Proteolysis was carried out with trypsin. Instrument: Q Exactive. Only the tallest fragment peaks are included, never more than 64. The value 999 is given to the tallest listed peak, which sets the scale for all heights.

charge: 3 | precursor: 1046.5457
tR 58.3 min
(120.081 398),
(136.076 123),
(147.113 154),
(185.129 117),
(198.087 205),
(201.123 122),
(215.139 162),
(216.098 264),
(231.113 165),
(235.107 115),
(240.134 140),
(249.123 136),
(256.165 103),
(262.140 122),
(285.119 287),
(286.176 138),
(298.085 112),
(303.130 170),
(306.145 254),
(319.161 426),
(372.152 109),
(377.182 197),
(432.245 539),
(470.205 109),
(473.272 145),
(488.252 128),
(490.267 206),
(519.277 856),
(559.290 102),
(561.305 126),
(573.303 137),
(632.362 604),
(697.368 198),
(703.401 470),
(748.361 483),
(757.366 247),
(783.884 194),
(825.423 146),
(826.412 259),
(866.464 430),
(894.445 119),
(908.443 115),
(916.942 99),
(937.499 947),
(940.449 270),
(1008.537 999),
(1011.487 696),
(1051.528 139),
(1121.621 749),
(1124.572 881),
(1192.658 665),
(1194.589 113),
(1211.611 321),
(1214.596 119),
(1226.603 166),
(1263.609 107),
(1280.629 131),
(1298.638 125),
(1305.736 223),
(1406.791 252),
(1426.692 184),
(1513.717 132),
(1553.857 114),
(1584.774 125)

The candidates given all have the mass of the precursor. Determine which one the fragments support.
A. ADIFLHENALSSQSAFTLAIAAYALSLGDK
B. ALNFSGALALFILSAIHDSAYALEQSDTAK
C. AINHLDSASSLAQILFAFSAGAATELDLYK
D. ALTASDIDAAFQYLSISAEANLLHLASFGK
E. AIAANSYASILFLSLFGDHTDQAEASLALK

ADIFLHENALSSQSAFTLAIAAYALSLGDK, listed as A.

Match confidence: secure
Labelled peaks: 147.113 -> y1, 262.140 -> y2, 319.161 -> y3, 432.245 -> y4, 519.277 -> y5, 632.362 -> y6, 703.401 -> y7, 866.464 -> y8, 937.499 -> y9, 1008.537 -> y10, 1121.621 -> y11, 1192.658 -> y12, 1305.736 -> y13, 1406.791 -> y14, 1553.857 -> y15, 697.368 -> b6, 826.412 -> b7, 940.449 -> b8, 1011.487 -> b9, 1124.572 -> b10, 1211.611 -> b11, 1298.638 -> b12, 1426.692 -> b13, 1513.717 -> b14, 757.366 -> b14(2+), 1584.774 -> b15, 916.942 -> b17(2+), 1194.589 -> b11-NH3, 1280.629 -> b12-H2O, 748.361 -> b14-H2O(2+), 783.884 -> b15-H2O(2+), 185.129 -> internal AL, 198.087 -> internal SQ-H2O, 201.123 -> internal LS, 215.139 -> internal TL, 216.098 -> internal SQ, 231.113 -> internal FT-H2O, 235.107 -> internal AY, 249.123 -> internal FT, 256.165 -> internal AIA, 285.119 -> internal SSQ-H2O, 286.176 -> internal TLA, 303.130 -> internal SSQ, 306.145 -> internal SAF, 377.182 -> internal AAYA, 120.081 -> imm(F), 136.076 -> imm(Y)